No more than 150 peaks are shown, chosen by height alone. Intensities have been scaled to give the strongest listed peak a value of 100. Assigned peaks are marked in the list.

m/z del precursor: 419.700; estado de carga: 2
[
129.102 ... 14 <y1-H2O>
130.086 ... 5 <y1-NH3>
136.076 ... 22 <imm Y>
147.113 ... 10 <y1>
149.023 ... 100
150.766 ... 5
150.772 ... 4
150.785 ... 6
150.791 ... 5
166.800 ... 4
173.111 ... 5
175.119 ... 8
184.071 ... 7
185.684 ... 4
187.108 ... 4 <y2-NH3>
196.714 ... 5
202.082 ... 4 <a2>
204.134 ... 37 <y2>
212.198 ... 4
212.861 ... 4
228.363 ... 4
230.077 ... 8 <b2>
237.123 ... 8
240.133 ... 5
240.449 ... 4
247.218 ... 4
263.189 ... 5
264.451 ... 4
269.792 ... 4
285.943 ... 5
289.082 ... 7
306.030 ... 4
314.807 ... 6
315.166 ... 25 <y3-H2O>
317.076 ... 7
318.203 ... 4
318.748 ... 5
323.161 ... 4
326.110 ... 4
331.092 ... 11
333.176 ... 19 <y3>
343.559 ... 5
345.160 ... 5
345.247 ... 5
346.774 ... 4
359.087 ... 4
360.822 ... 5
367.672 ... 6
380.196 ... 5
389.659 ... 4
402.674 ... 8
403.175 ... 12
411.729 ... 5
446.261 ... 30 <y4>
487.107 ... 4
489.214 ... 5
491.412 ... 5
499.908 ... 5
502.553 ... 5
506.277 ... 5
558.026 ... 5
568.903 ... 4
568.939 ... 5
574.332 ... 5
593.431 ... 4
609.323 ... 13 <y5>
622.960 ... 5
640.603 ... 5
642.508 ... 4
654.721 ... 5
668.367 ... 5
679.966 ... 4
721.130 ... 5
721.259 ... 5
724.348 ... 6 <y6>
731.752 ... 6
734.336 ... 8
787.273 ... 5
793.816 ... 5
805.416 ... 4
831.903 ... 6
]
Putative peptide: NDYLEGK
Reliability: high
Close rivals: none
PTMs: none | Molecular formula: C36H55N9O14 | Monoisotopic mass: 837.3868 Da | Matched intensity: 30% | Protein match: Lupus La protein (CHLRE_17g724200v5, A0A2K3CQH8) | Species: Chlamydomonas reinhardtii | Observed mass: 837.385 Da

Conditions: This sample is of Chlamydomonas reinhardtii origin. Sample conditions: material: soluble secretome of mating gametes; extract: SDS-PAGE gel slice, tryptic digest. Protease: trypsin. The mass spectrometer used for acquisition was Orbitrap Fusion.